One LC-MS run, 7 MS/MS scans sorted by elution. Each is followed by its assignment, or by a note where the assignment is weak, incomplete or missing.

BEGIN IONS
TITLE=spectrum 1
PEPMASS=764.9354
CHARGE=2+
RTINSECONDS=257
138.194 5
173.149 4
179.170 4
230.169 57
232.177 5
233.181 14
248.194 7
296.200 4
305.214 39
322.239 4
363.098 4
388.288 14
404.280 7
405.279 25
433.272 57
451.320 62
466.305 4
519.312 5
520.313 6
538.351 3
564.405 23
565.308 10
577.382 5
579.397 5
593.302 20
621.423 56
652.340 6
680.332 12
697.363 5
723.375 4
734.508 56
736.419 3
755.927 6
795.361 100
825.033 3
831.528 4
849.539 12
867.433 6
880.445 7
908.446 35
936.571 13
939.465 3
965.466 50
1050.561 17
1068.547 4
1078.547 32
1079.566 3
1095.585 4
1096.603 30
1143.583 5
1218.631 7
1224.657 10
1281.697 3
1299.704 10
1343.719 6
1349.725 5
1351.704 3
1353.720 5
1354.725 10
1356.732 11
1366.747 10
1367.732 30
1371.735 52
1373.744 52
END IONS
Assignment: [TMTpro]-QC[Carbamidomethyl]SDLGLK[TMTpro]
Reliability: very high, 99%
Neutral mass: 1527.856 Da
Peak identities:
y1+: 451.320
y2+: 564.405
y3+: 621.423
y4+: 734.508
y5+: 849.539
y6+: 936.571
y7+: 1096.603
b1+: 433.272
b2+: 593.302
b3+: 680.332
b4+: 795.361
b5+: 908.446
b6+: 965.466
b7+: 1078.547
y5-H2O+: 831.528
y7-NH3+: 1079.566
a1+: 405.279
a2+: 565.308
a3+: 652.340
a5+: 880.445
a7+: 1050.561
prec-H2O++: 755.927
int C[Carbamidomethyl]SD: 363.098
whole tag: 305.214

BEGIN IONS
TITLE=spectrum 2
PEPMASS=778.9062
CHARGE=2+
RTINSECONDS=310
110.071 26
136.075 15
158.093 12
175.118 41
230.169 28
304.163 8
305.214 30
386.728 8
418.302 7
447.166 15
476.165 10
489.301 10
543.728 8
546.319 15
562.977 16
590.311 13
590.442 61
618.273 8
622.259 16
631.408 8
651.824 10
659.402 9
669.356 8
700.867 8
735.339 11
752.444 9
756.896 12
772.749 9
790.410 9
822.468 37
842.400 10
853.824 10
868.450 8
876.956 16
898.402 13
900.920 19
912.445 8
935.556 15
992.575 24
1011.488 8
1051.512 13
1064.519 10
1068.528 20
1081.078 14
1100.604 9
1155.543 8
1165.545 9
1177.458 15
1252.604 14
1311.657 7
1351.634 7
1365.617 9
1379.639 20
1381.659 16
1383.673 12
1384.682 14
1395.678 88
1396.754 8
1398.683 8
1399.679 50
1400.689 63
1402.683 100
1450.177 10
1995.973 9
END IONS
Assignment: [TMTpro]-PSGLYLGTC[Carbamidomethyl]ER
Reliability: very high, 99%
Neutral mass: 1555.798 Da
Peak identities:
y1+: 175.118
y2+: 304.163
y5+: 622.259
y6+: 735.339
y7+: 898.402
y8+: 1011.488
y9+: 1068.528
y10+: 1155.543
b2+: 489.301
b3+: 546.319
b4+: 659.402
b5+: 822.468
b6+: 935.556
b7+: 992.575
y1-NH3+: 158.093
y3-NH3+: 447.166
a4+: 631.408
imm. Y: 136.075
whole tag: 305.214

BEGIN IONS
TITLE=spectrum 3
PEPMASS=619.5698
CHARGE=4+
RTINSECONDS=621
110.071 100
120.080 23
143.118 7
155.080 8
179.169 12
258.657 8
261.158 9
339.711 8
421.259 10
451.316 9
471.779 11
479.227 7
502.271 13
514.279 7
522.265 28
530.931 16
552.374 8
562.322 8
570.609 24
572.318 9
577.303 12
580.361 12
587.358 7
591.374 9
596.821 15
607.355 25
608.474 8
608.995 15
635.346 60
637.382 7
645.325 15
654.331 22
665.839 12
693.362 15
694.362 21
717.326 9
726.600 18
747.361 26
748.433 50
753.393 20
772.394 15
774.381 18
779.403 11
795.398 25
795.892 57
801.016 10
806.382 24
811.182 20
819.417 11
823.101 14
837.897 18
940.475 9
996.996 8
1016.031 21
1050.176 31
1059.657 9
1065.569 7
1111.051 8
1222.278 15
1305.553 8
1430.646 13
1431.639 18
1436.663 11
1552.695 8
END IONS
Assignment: [TMTpro]-C[Carbamidomethyl]GIIHPGEDFLC[Carbamidomethyl]LEGK[TMTpro] and a sodium ion in place of a proton (+21.982 Da), position not fixed by the fragments
Reliability: high, 85%
Neutral mass: 2474.250 Da
Peak identities:
y1+: 451.316
y7++: 596.821
y8++: 654.331
y10++: 747.361
y11++: 795.892
b2+: 522.265
b3+: 635.346
b4+: 748.433
b11++: 772.394
y6-H2O++: 514.279
y8-H2O++: 645.325
y15-H2O++: 996.996
a3+: 607.355
int PG: 155.080
int FL: 261.158
imm. H: 110.071
imm. F: 120.080

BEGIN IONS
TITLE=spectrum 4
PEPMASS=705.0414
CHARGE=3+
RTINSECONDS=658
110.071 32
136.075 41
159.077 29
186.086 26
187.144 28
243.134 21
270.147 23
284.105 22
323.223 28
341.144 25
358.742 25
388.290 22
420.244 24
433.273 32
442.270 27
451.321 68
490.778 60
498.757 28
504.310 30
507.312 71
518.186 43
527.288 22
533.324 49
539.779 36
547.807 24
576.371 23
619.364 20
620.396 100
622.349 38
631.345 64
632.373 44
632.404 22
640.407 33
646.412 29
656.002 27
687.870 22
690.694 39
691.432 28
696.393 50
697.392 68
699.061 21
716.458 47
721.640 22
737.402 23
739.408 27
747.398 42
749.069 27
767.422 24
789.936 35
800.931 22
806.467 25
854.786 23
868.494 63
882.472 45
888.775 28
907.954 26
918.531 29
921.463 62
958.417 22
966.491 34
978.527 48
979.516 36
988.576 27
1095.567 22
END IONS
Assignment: [TMTpro]-TTLADC[Carbamidomethyl]LISSN[Deamidated]GIISSR
Reliability: low, 40%
Neutral mass: 2112.102 Da
Peak identities:
y6+: 632.373
y7+: 747.398
y9+: 921.463
b2+: 507.312
b3+: 620.396
b4+: 691.432
b5+: 806.467
b6+: 966.491

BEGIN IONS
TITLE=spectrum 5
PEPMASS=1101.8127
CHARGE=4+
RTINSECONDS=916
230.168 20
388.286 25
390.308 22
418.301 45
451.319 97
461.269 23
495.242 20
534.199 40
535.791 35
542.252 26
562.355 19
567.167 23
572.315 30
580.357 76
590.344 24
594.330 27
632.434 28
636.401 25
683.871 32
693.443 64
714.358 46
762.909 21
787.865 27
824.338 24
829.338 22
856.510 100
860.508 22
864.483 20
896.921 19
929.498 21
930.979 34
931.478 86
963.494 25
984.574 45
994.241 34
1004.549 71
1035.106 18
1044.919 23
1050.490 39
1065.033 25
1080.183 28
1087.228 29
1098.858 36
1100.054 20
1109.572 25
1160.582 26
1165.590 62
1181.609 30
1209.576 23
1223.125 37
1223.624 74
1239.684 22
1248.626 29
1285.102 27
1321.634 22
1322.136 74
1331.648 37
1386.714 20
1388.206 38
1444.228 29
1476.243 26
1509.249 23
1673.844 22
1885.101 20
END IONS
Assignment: [TMTpro]-LITGC[Carbamidomethyl]YNILANHADPNSGLDESILEEC[Carbamidomethyl]LQYLEK[TMTpro] with an M+3 precursor
Reliability: moderate, 80%
Other candidates: [TMTpro]-LITGC[Carbamidomethyl]YNILAN[Deamidated]HADPNSGLDESILEEC[Carbamidomethyl]LQYLEK[TMTpro] with an M+2 precursor - very low, 5%
Neutral mass: 4403.222 Da (M+3 peak)
Peak identities, taking the likeliest candidate:
y1+: 451.319
y2+: 580.357
y3+: 693.443
y4+: 856.510
y5+: 984.574
y8+: 1386.714
y17++: 1165.590
b1+: 418.301
b3+: 632.434
b8+: 1239.684
b14++: 930.979
y2-H2O+: 562.355
b7-NH3+: 1109.572
b18-NH3++: 1100.054
b22-H2O++: 1321.634
b22-NH3++: 1322.136
a1+: 390.308
b14++ isotope: 931.478

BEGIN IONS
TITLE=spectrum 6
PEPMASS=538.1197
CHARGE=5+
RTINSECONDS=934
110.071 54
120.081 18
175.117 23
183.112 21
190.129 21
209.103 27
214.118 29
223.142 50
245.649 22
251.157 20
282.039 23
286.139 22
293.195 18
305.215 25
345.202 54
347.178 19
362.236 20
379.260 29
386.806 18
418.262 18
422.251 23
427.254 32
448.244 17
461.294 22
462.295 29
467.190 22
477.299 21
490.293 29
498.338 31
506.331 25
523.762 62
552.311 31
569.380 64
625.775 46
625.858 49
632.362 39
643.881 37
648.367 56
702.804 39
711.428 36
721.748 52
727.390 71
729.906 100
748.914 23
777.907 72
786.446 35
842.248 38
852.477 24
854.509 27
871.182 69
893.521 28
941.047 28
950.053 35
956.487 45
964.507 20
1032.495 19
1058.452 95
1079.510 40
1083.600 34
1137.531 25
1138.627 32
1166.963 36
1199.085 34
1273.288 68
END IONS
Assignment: [TMTpro]-GQPTVLLTLAHIFHHFAPLLR with an M+1 precursor
Reliability: very high, 99%
Neutral mass: 2685.562 Da (M+1 peak)
Peak identities:
y1+: 175.117
y4+: 498.338
y5+: 569.380
y7++: 427.254
y10++: 625.858
y12++: 729.906
y13++: 786.446
y15++: 893.521
y16++: 950.053
b1+: 362.236
b2+: 490.293
y16-H2O++: 941.047
a2+: 462.295
imm. H: 110.071
imm. F: 120.081
whole tag: 305.215

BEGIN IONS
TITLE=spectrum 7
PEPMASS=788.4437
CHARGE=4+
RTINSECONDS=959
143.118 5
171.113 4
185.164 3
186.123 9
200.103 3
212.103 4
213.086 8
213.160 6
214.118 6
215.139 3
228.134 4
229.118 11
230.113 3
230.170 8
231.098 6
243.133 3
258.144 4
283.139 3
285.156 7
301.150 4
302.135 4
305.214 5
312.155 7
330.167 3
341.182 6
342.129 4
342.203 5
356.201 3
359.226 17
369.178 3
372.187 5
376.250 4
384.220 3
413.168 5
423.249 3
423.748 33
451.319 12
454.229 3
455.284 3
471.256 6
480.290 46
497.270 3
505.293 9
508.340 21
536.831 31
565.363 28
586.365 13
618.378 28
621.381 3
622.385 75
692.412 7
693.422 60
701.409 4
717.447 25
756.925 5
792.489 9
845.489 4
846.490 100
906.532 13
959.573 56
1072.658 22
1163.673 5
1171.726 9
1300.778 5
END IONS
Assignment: [TMTpro]-AELVEIIVETEAQTGVSGINVAGGGK[TMTpro] with an M+1 precursor
Reliability: very high, 99%
Neutral mass: 3149.746 Da (M+1 peak)
Peak identities:
y1+: 451.319
y2+: 508.340
y3+: 565.363
y4+: 622.385
y5+: 693.422
y6+: 792.489
y7+: 906.532
y10+: 1163.673
b1+: 376.250
b2+: 505.293
b3+: 618.378
b4+: 717.447
b5+: 846.490
b6+: 959.573
b7+: 1072.658
b8+: 1171.726
b9+: 1300.778
int GI-CO: 143.118
int GI: 171.113
int LV-CO: 185.164
int NV-CO: 186.123
int AQ: 200.103
int QT-H2O: 212.103
int ET-H2O: 213.086
int LV: 213.160
int NV: 214.118
int EL-CO: 215.139
int IN: 228.134
int VE: 229.118
int QT: 230.113
int ET: 231.098
int EL: 243.133
int TGV: 258.144
int AQT-H2O: 283.139
int GIN: 285.156
int AQT: 301.150
int TEA: 302.135
int VET-H2O: 312.155
int VET: 330.167
int ELV: 342.203
int SGIN: 372.187
int LVEI: 455.284
whole tag: 305.214

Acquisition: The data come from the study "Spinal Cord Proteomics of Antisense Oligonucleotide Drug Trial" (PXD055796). The origin of the sample is Homo sapiens. Digestion protease: trypsin. For these measurements the instrument was Orbitrap Astral and fragmentation was done by HCD.